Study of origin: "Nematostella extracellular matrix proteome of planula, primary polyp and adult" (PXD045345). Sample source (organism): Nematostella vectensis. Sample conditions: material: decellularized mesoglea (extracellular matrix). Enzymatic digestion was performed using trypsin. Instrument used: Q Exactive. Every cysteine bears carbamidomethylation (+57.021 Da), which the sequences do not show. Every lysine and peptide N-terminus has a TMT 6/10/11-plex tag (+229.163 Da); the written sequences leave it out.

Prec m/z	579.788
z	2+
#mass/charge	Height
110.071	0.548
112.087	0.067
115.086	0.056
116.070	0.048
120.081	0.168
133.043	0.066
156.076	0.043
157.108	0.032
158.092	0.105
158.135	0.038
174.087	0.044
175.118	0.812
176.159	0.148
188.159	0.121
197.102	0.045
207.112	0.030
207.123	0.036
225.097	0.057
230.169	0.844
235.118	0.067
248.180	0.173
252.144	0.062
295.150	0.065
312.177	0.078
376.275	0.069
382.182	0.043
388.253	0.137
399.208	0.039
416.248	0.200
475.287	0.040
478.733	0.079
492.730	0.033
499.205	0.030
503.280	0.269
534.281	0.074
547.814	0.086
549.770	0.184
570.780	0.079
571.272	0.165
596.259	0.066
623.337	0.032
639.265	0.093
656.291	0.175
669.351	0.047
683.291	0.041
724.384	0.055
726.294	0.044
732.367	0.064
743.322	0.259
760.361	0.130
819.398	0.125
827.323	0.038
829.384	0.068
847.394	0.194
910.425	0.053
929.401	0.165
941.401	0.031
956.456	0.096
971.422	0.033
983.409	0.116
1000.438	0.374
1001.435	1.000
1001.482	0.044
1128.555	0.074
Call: WSPCSHR
Confidence: 99%
PTMs: only the fixed ones | Formula: C47[13C]4H76N15[15N]O13S | Theoretical neutral mass: 1157.5603 Da | Share of listed intensity explained: 56% | Backbone bonds with an ion: 5 of 6 | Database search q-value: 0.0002 | Protein match: SMB domain-containing protein (NEMVEDRAFT_v1g226328, A7RLY4) | Protein positions: 101-107 | Neutral mass: 1157.561 Da | Order taken from the database: P3-C4
Interpreted peaks:
m/z 175.118: y1
m/z 312.177: y2
m/z 399.208: y3
m/z 656.291: y5
m/z 743.322: y6
m/z 416.248: b1
m/z 503.280: b2
m/z 760.361: b4
m/z 847.394: b5
m/z 492.730: b6++
m/z 157.108: y1-H2O
m/z 158.092: y1-NH3
m/z 295.150: y2-NH3
m/z 382.182: y3-NH3
m/z 639.265: y5-NH3
m/z 726.294: y6-NH3
m/z 829.384: b5-H2O
m/z 388.253: a1
m/z 475.287: a2
m/z 732.367: a4
m/z 819.398: a5
m/z 570.780: p-H2O++
m/z 571.272: p-NH3++
m/z 197.102: internal-SH-CO
m/z 225.097: internal-SH
m/z 110.071: imm. H
m/z 112.087: imm. R-NH3
m/z 133.043: imm. C(cam)
m/z 230.169: whole tag